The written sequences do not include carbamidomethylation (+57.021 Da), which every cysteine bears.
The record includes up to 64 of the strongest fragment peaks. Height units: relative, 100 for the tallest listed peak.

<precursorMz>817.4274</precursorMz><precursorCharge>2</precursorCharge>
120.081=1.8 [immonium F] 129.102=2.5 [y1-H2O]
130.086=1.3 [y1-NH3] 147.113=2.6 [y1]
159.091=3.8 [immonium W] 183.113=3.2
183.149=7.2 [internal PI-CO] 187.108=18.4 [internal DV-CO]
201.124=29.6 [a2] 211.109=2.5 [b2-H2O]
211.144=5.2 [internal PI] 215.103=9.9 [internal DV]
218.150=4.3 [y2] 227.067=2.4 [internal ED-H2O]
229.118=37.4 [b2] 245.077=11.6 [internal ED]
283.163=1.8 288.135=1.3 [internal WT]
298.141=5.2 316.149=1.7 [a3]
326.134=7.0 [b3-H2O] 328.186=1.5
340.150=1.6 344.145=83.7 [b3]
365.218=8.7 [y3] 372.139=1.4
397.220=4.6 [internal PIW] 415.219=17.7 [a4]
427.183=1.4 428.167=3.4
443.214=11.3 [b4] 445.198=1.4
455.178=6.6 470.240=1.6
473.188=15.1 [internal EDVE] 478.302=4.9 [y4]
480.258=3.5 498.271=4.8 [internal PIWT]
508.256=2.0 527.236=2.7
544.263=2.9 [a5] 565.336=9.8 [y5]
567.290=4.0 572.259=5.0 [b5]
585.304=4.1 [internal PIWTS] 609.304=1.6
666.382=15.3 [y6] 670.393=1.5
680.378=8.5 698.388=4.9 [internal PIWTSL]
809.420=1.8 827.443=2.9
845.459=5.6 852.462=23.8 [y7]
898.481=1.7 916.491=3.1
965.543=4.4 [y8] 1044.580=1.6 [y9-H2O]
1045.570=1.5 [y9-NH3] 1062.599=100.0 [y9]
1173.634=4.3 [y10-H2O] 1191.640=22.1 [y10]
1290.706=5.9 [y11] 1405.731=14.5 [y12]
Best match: VEDVEPIWTSLFAK (prob. 99%)
Modified residues: none; Calculated mass: 1632.8399 Da; Share of listed intensity explained: 88%; Bond coverage: 12 of 13; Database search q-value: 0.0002

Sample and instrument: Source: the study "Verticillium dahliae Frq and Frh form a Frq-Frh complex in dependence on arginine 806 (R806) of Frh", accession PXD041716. Sample species: Verticillium dahliae JR2. The sample: strain: JR2; material: mycelium; medium: simulated xylem medium; time: 2 days; extract: GFP pull-down eluate. Digestion: trypsin. These spectra were measured on Q Exactive HF. Where isotope peaks gave a fragment's charge, it was converted to its singly charged m/z.